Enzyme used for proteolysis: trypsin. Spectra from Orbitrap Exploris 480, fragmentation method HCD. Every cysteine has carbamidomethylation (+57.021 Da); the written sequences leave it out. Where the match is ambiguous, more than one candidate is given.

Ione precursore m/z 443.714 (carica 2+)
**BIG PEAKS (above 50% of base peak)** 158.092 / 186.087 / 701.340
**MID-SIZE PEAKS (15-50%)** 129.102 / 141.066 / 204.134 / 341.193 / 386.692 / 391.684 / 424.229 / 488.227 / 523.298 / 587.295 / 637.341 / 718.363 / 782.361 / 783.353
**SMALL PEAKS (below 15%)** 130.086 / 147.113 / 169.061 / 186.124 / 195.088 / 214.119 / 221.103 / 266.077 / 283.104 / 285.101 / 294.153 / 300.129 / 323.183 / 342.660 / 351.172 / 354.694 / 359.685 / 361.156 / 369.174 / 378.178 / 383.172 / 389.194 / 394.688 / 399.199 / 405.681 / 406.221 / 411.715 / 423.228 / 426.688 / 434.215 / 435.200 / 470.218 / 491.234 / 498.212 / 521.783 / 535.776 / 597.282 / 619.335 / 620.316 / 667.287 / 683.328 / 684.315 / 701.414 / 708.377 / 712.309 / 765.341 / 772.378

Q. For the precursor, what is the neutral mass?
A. M = (m/z − 1.00728) × 2 = 885.413 Da.

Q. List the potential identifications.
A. NANVM[+15.9949]HGK - 99%

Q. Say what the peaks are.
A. y(1) +K 147.11, y(2) +G 204.13, y(3) +H 341.19, y(4) +M[+15.9949] 488.23, y(5) +V 587.30, y(5)^2 294.15, y(6) +N 701.34, y(6)^2 351.17, y(7) +A 772.38, y(7)^2 386.69, b(2) +NA 186.09, b(3) +N 300.13, b(4) +V 399.20, y(1)-H2O 129.10, y(1)-NH3 130.09, y(2)-H2O 186.12, y(3)-H2O 323.18, y(4)-CH4SO 424.23, y(4)-H2O 470.22, y(5)-CH4SO 523.30, y(6)-CH4SO 637.34, y(6)-NH3 684.32, y(6)-NH3^2 342.66, y(7)-CH4SO 708.38, y(7)-CH4SO^2 354.69, y(7)-NH3^2 378.18, b(2)-NH3 169.06, b(3)-NH3 283.10, a(2) 158.09, prec-CH4SO^2 411.72, prec-NH3^2 435.20, internal HG 195.09, internal NV 214.12, internal M[+15.9949]H 285.10, internal NVM[+15.9949] 361.16, internal NVM[+15.9949]H 498.21